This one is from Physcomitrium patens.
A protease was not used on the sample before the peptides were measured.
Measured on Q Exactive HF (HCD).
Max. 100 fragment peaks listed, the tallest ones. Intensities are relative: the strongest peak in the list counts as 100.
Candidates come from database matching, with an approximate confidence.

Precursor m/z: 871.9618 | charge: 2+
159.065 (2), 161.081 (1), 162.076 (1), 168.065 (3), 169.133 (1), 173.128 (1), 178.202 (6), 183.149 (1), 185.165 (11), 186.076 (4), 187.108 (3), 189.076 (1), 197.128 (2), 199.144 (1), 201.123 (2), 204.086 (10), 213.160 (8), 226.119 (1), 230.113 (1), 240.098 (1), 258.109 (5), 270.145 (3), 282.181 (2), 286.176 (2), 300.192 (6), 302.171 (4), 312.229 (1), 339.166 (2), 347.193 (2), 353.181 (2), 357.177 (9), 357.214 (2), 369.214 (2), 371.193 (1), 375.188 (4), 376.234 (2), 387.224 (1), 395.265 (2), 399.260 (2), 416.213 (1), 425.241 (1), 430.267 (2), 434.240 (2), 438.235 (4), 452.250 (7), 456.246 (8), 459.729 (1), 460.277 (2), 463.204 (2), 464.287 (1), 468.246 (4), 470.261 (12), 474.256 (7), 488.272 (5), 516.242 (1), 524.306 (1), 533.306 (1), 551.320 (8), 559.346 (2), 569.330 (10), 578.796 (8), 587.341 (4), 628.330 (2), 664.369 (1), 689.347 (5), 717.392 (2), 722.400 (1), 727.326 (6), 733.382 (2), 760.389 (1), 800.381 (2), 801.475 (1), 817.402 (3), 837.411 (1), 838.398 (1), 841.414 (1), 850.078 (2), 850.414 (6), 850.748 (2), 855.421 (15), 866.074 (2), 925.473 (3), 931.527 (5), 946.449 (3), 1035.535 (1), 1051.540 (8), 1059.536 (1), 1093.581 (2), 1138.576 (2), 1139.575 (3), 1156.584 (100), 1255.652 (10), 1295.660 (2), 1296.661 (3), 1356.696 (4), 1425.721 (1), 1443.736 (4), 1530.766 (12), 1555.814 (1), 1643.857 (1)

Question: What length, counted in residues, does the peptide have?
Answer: Its length is 17 residues.

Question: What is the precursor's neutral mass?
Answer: With 1.00728 as the proton mass, (m/z − 1.00728) × 2 = 1741.909 Da.

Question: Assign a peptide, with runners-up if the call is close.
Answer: VISSTVPLEQGSDKPVS (prob. 0.99)

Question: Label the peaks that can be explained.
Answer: 169.133 = int VP-CO; 173.128 = int IS-CO; 185.165 = a2; 187.108 = y2-H2O; 197.128 = int VP; 201.123 = int IS; 213.160 = b2; 230.113 = int EQ-CO; 240.098 = int EQ-H2O; 258.109 = int EQ; 282.181 = b3-H2O; 300.192 = b3; 302.171 = y3; 353.181 = int LEQ-H2O; 369.214 = b4-H2O; 371.193 = int LEQ; 375.188 = int SSTV; 387.224 = b4; 430.267 = y4; 460.277 = a5; 468.246 = int PLEQ; 470.261 = b5-H2O; 488.272 = b5; 559.346 = a6; 569.330 = b6-H2O; 578.796 = y11 2+; 587.341 = b6; 628.330 = y12 2+; 689.347 = y7; 800.381 = y8-NH3; 817.402 = y8; 946.449 = y9; 1059.536 = y10; 1093.581 = b11-H2O; 1138.576 = y11-H2O; 1139.575 = y11-H2O 13C; 1156.584 = y11; 1255.652 = y12; 1295.660 = b13-H2O; 1356.696 = y13; 1425.721 = y14-H2O; 1443.736 = y14; 1530.766 = y15; 1643.857 = y16

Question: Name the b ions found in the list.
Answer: b2, b3, b4, b5 and b6.

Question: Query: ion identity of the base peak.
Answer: Identity of m/z 1156.584: y11 - the last 11 residues (PLEQGSDKPVS), charge 1+.

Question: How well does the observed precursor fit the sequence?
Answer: By calculation the m/z is 871.9622, which means an error of -0.4 ppm.